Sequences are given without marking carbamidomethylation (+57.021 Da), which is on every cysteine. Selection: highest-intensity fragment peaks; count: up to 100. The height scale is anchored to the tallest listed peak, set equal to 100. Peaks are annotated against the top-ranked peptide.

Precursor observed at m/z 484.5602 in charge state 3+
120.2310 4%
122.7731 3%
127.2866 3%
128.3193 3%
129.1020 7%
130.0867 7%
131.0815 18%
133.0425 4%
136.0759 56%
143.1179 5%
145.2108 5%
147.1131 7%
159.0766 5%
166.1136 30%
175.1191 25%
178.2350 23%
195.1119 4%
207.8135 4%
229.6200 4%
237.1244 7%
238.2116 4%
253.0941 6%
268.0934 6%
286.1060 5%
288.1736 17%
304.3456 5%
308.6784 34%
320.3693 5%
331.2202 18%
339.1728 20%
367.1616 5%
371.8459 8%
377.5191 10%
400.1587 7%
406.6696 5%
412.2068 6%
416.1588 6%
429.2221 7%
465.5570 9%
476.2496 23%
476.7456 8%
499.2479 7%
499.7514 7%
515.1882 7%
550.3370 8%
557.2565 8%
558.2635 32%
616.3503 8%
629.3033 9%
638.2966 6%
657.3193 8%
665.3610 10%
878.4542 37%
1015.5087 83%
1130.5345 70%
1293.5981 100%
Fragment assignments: y1 175.1191, y2 331.2202, y2++ 166.1136, y5 616.3503, y5++ 308.6784, y7 878.4542, y8 1015.5087, y9 1130.5345, y9+++ 377.5191, y10 1293.5981, y11+++ 465.5570, b2 159.0766, y3-NH3 429.2221, y8-H2O++ 499.2479, y9-NH3++ 557.2565, y10-H2O++ 638.2966, a2 131.0815, int DH 253.0941, int DHF 400.1587, int YDH 416.1588, int DHFD 515.1882, imm. Y 136.0759, y8-H2O++ isotope 499.7514
Hits:
- GTYDHFDGLDRR (very high)
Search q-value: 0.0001
Residues the ladder does not order: F6-D7, G8-D10

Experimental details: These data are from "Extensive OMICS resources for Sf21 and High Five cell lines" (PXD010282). Species in the dataset: Spodoptera frugiperda and Trichoplusia ni. The digestion used trypsin. Multiply charged fragments may be listed at their singly charged m/z, since the data were charge-deconvoluted.